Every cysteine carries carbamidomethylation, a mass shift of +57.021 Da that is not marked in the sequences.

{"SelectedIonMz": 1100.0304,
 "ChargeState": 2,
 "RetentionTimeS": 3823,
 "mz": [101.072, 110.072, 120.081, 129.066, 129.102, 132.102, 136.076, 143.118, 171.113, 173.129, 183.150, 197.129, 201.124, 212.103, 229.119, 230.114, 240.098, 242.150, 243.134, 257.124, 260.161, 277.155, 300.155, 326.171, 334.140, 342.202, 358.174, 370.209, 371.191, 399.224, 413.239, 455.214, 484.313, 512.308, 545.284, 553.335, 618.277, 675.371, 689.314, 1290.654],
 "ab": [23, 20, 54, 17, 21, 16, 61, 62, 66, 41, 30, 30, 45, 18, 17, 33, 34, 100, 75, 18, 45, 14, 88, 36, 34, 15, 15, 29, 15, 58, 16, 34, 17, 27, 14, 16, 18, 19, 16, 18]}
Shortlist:
  GLEVLYMTDPIDEYATQQL (90%)
PTMs: none | Molecular formula: C98H151N21O34S | Theoretical neutral mass: 2198.0453 Da | Explained intensity: 74% | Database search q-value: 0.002 | Neutral mass: 2198.046 Da | Order taken from the database: G1-L2, M7-Q17
Labelled peaks:
ion	m/z
y1+	132.102
y2+	260.161
b2+	171.113
b3+	300.155
b4+	399.224
b5+	512.308
b6+	675.371
y2-H2O+	242.150
y2-NH3+	243.134
y3-H2O+	370.209
y3-NH3+	371.191
a2+	143.118
a5+	484.313
internal EV-CO	201.124
internal TQ-H2O	212.103
internal EV	229.119
internal TQ	230.114
internal QQ	257.124
internal LY	277.155
internal DPI	326.171
internal LEV	342.202
internal TQQ	358.174
internal PIDE	455.214
internal PIDEY	618.277
internal PIDEYA	689.314
Q immonium	101.072
Y immonium	136.076

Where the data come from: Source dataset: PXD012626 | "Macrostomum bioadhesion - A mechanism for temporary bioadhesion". The material is from Macrostomum lignano. Recorded for this sample: strain: DV1. The proteins underwent trypsin digestion. Instrument used: Q Exactive. Fragmentation used: HCD.